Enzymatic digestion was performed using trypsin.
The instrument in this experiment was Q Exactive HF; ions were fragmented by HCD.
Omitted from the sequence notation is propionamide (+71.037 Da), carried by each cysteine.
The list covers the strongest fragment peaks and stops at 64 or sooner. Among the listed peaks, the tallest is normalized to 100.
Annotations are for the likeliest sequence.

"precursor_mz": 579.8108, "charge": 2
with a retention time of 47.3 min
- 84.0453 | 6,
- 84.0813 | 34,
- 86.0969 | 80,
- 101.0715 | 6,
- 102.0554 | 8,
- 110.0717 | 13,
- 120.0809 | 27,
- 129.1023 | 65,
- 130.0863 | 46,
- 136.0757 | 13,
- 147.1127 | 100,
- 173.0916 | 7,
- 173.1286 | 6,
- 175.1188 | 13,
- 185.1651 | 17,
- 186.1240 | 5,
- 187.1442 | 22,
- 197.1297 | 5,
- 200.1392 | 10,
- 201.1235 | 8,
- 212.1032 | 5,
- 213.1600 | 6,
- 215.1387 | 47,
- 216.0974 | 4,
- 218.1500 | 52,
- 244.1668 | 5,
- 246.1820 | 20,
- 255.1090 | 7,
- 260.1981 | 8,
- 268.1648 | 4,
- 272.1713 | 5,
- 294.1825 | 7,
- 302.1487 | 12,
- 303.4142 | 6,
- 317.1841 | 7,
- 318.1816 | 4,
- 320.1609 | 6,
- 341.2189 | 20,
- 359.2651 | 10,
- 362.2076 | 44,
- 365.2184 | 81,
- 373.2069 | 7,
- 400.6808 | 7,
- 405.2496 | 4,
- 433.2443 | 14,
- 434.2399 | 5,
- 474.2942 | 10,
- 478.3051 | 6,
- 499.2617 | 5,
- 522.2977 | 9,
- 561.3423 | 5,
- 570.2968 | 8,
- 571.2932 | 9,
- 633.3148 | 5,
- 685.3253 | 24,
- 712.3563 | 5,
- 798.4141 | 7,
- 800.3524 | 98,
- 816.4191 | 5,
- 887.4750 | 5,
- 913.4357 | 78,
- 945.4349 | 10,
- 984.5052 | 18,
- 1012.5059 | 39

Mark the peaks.
84.0453,immonium Q-17
84.0813,immonium K-17
86.0969,immonium L/I
101.0715,immonium Q
129.1023,y1-18
130.0863,y1-17
147.1127,y1
185.1651,int LV-28
213.1600,int LV
246.1820,y2
255.1090,b2-17
359.2651,y3
400.6808,b7(2+)
474.2942,y4
499.2617,b4
522.2977,y9(2+)
570.2968,b5
571.2932,p-17(2+)
685.3253,b6
800.3524,b7
887.4750,y8
913.4357,b8
984.5052,a9
1012.5059,b9

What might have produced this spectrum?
{"DRVQADDLVK": 0.99}

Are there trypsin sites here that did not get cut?
Total missed: 1 (after R2).